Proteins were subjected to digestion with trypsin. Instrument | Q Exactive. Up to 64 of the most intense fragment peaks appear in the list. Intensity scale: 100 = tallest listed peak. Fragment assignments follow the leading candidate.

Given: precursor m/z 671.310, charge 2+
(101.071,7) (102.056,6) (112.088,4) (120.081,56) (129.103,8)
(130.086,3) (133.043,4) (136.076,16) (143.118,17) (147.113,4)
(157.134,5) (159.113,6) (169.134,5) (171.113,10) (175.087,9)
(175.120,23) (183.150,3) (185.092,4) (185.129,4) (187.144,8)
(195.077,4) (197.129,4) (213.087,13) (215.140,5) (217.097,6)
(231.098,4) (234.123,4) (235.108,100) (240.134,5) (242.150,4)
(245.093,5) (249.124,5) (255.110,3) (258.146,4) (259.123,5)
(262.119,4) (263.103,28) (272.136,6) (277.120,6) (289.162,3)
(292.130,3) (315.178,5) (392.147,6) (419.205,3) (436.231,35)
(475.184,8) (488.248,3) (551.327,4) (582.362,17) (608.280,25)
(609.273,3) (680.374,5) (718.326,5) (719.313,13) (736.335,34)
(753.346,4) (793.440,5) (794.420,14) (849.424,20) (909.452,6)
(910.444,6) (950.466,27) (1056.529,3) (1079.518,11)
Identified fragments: immonium Q 101.071; immonium E 102.056; immonium R-NH3 112.088; immonium F 120.081; y1 175.120; int(TL-CO) 187.144; int(TL-H2O) 197.129; int(ET-H2O) 213.087; int(TL) 215.140; int(ET) 231.098; int(FN-CO) 234.123; a2 235.108; int(LQ) 242.150; b2-H2O 245.093; int(FE-CO) 249.124; int(FN) 262.119; b2 263.103; y2-NH3 272.136; int(FE) 277.120; y2 289.162; b3 392.147; y3-NH3 419.205; y3 436.231; b4-H2O 475.184; y5 608.280; y6-H2O 718.326; y6-NH3 719.313; y6 736.335; y7 849.424; y8 950.466; y9 1079.518
Proposed sequence: DFETLQGDFNR
Posterior probability: 99%
Modifications: none
Molecular formula: C58H84N16O21
Explained intensity: 70%
Precursor neutral mass: 1340.605 Da
Order not shown by the fragments: D1-F2, G7-D8